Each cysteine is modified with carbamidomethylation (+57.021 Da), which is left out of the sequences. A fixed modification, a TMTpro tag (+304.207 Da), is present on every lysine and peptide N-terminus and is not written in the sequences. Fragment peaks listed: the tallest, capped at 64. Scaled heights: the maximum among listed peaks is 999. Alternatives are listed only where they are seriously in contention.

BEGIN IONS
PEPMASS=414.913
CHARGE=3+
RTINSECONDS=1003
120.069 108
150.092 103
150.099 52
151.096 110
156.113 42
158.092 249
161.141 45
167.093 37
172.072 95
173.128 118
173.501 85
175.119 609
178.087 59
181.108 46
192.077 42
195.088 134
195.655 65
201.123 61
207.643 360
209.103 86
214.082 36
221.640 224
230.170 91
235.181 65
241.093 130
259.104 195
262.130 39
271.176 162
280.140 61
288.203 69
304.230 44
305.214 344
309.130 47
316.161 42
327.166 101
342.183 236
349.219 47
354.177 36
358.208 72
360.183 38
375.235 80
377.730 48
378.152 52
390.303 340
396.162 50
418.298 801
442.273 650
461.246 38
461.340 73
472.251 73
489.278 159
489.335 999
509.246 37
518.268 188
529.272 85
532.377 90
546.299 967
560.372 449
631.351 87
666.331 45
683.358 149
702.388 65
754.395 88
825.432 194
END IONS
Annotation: 175.119 = y1, 461.246 = y5, 518.268 = y6, 631.351 = y7, 702.388 = y8, 442.273 = b1, 221.640 = b1^2, 271.176 = b2^2, 158.092 = y1-NH3, 316.161 = y3-NH3, 305.214 = tag ion
ID: HVALGGAGTR (prob. 99%)
Molecular formula: C47[13C]7H92N16[15N]2O15 | Share of listed intensity explained: 26% | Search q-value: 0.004 | Measured neutral mass: 1241.717 Da | Order not shown by the fragments: G6-T9

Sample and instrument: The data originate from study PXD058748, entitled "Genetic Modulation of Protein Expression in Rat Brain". The origin of the sample is Rattus norvegicus. Conditions of this sample: material: whole brain. Protease for the digest: trypsin. For these measurements the instrument was Orbitrap Fusion and fragmentation was done by HCD.